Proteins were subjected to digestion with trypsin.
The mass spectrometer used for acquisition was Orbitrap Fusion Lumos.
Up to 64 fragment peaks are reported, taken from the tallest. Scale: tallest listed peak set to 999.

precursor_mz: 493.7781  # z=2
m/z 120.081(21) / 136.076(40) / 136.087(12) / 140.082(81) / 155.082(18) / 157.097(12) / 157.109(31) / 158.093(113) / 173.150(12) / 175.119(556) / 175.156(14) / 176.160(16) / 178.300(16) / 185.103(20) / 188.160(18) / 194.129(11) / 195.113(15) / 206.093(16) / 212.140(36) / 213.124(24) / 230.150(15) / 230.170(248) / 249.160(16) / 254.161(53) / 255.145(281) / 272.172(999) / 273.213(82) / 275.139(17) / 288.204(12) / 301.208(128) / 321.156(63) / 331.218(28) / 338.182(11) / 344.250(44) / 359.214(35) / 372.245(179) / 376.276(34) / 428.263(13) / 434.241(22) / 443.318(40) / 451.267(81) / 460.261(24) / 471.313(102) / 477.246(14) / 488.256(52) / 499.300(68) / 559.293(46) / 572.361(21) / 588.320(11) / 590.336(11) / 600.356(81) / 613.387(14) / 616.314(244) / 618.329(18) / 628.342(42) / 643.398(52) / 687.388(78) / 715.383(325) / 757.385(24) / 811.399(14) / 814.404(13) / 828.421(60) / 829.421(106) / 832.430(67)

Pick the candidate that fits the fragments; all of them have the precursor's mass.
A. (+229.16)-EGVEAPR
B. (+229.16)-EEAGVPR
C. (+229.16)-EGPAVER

(+229.16)-EEAGVPR, labeled B. How many b and y ions match? 5 for A, 10 for B and 3 for C.

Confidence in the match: 0.99
Fragment ions:
mz,ion
175.119,y1
272.172,y2
428.263,y4
499.300,y5
628.342,y6
359.214,b1
488.256,b2
559.293,b3
616.314,b4
715.383,b5
157.109,y1-H2O
158.093,y1-NH3
254.161,y2-H2O
255.145,y2-NH3
331.218,a1
460.261,a2
588.320,a4
687.388,a5
157.097,int. GV
230.170,tag ion